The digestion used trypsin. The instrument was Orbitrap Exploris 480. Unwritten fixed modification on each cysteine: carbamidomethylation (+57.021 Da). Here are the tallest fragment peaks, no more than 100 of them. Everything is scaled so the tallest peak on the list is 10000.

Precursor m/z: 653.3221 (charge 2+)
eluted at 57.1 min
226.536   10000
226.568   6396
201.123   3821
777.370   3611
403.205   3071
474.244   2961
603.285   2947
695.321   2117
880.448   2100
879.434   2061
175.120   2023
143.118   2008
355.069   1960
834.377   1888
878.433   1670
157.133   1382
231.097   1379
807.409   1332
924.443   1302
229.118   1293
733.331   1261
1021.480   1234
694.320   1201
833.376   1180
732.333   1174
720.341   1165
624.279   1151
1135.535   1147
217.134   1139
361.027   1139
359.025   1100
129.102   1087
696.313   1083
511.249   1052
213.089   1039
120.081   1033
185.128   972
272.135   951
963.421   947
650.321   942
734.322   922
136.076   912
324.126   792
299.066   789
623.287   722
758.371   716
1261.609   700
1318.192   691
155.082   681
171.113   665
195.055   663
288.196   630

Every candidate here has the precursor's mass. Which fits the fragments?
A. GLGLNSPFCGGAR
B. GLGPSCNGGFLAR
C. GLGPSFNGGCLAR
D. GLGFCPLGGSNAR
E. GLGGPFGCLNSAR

Candidate E. Matches among the b and y ions: 3 for A, 3 for B, 3 for C, 3 for D and 8 for E.

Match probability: 0.99
Peak annotations:
ion	m/z
immonium F	120.081
a2	143.118
b2	171.113
y1	175.120
y9²⁺	511.249
y6	720.341
y7	777.370
y8	924.443
y9	1021.480
y11	1135.535